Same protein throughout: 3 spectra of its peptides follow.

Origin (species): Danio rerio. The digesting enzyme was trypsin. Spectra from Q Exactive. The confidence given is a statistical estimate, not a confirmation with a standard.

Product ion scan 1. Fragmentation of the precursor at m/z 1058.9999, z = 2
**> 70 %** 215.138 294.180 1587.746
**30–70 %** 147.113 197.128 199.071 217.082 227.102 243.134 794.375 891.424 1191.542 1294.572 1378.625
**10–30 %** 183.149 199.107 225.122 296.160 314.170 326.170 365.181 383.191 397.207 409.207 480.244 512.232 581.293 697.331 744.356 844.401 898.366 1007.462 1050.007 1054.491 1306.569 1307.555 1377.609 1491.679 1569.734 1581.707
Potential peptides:
1. EIASEPIADHYFYTADFK | confident, 99%
Fragment assignments:
147.113: y1
199.071: int. SE-18
199.107: int. EP-28
215.138: a2
217.082: int. SE
225.122: b2-18
227.102: int. EP
243.134: b2
294.180: y2
296.160: b3-18
314.170: b3
383.191: b4-18
397.207: int. PIAD
409.207: y3
480.244: y4
512.232: b5-18
581.293: y5
697.331: int. PIADHY
744.356: y6
794.375: y13(2+)
891.424: y7
1054.491: y8
1191.542: y9
1306.569: y10
1377.609: y11
1569.734: y13-18
1587.746: y13

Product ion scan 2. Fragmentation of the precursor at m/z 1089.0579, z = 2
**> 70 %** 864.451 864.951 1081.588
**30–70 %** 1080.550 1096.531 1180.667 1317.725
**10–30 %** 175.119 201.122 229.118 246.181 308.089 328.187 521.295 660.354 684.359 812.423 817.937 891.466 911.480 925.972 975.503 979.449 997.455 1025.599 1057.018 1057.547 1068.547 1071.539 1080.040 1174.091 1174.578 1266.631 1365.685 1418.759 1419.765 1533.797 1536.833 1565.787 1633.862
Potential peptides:
1. LDVSETNTHVGLVQYSSTVK | confident, 99%
Fragment assignments:
201.122: a2
229.118: b2
246.181: y2
328.187: b3
521.295: y5
684.359: y6
812.423: y7
911.480: y8
979.449: b9-18
997.455: b9
1080.040: p-18(2+)
1080.550: p-17(2+)
1081.588: y10
1096.531: b10
1180.667: y11
1266.631: b12
1317.725: y12
1365.685: b13
1418.759: y13
1419.765: y13 iso1
1633.862: y15

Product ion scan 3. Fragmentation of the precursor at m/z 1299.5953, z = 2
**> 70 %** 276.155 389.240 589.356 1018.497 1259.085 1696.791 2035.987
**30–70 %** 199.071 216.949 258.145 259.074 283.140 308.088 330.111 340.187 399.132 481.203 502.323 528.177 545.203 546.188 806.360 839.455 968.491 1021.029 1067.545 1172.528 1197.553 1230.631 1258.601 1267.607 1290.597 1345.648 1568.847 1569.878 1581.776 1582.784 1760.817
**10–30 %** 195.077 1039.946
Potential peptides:
1. QM(ox)ASEPLEDHVDYVESYSLIEK | confident, 99%
Fragment assignments:
258.145: y2-18
259.074: b2-17
276.155: y2
283.140: b3-64
330.111: b3-17
340.187: int. EPL
389.240: y3
481.203: int. EDHV
502.323: y4
545.203: b5-18
546.188: b5-17
589.356: y5
839.455: y7
968.491: y8
1018.497: y17(2+)
1039.946: b18-18(2+)
1230.631: y10
1267.607: p-64(2+)
1290.597: p-18(2+)
1345.648: y11
1581.776: y13
1582.784: y13 iso1
1696.791: y14
2035.987: y17

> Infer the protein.
Matrilin-1 (matn1, A5WWJ4).

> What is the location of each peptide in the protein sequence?
QMASEPLEDHVDYVESYSLIEK (186-207), LDVSETNTHVGLVQYSSTVK (298-317), EIASEPIADHYFYTADFK (414-431).

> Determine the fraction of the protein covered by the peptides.
The peptides cover 60 of the 489 residues, i.e. 12%.